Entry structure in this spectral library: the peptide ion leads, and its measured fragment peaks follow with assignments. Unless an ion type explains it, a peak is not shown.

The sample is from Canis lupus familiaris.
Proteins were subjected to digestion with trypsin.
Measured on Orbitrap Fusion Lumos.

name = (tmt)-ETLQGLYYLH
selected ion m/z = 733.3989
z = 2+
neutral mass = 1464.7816
110.07/34 imm. H
136.08/44 imm. Y
156.08/100 y1
230.17/45 tag ion
251.15/9 y2-H2O
269.16/36 y2
359.21/8 b1
432.22/11 y3
460.26/18 b2
573.34/27 b3
701.40/39 b4
758.43/94 b5
843.51/31 a6
871.51/71 b6
1006.58/14 a7
1034.57/61 b7
1169.64/14 a8
1197.64/9 b8
Match confidence: almost certain

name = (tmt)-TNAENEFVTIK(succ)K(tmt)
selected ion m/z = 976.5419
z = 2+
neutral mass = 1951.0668
230.17/100 tag ion
303.22/9 a1
331.22/19 b1
376.28/62 y1
417.27/6 a2
445.26/19 b2
488.30/14 a3
516.30/13 b3
604.39/36 y2
617.35/10 a4
645.34/22 b4
717.47/14 y3
759.38/18 b5
800.51/5 y4-H2O
818.52/24 y4
860.43/12 a6
888.43/38 b6
917.59/8 y5
1007.50/11 a7
1018.47/6 b7-NH3
1035.50/43 b7
1064.66/10 y6
1106.57/6 a8
1134.57/34 b8
1193.70/7 y7
1217.60/14 b9-H2O
1235.61/18 b9
1307.73/7 y8
1330.68/9 b10-H2O
1348.70/6 b10
1576.81/5 b11
Match confidence: highly likely